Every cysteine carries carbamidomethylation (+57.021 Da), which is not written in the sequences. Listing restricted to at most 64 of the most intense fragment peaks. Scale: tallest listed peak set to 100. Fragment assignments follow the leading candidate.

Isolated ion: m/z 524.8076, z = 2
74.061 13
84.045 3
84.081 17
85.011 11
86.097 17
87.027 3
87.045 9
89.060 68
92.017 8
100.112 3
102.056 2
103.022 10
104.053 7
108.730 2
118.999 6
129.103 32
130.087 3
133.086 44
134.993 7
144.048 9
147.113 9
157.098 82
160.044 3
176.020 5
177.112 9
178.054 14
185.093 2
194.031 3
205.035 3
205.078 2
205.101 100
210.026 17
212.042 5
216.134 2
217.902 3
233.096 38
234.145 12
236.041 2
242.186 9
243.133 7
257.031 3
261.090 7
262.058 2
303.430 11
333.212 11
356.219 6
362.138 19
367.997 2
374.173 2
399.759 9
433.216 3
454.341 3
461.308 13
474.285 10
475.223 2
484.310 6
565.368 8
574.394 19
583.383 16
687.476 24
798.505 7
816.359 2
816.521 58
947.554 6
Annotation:
* 74.061 = a(1)
* 84.045 = Imm-E-18
* 84.081 = Imm-K-17
* 86.097 = Imm-L/I
* 102.056 = Imm-E
* 104.053 = Imm-M
* 129.103 = y(1)-18
* 130.087 = y(1)-17
* 147.113 = y(1)
* 205.101 = a(2)
* 216.134 = y(2)-18
* 233.096 = b(2)
* 234.145 = y(2)
* 242.186 = internal LK
* 243.133 = internal EL
* 261.090 = internal ME
* 333.212 = y(3)
* 356.219 = internal ELL
* 362.138 = b(3)
* 374.173 = internal MEL
* 399.759 = y(7)-18^2
* 454.341 = internal LLKV
* 461.308 = y(4)
* 474.285 = y(8)^2
* 475.223 = b(4)
* 484.310 = internal ELLK
* 574.394 = y(5)
* 687.476 = y(6)
* 798.505 = y(7)-18
* 816.521 = y(7)
* 947.554 = y(8)
Top hit: TMELLKVSK - 99%
Modifications: none; Theoretical neutral mass: 1047.5998 Da; Explained intensity: 56%; Cleavages seen: 8 of 8; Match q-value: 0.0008; From protein: 60S ribosomal protein L36 (Dvir\GJ14783, B4MEG0); Location: 67-75; Measured neutral mass: 1047.601 Da

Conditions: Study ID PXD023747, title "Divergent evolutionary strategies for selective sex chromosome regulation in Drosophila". The biological material was derived from Drosophila virilis. Sample details: treatment: FLAG pull-down of MSL2vir-FLAG; extract: anti-FLAG affinity purification, on-bead tryptic digest. Digestion enzyme: trypsin. Spectra were recorded on Q Exactive HF using HCD fragmentation.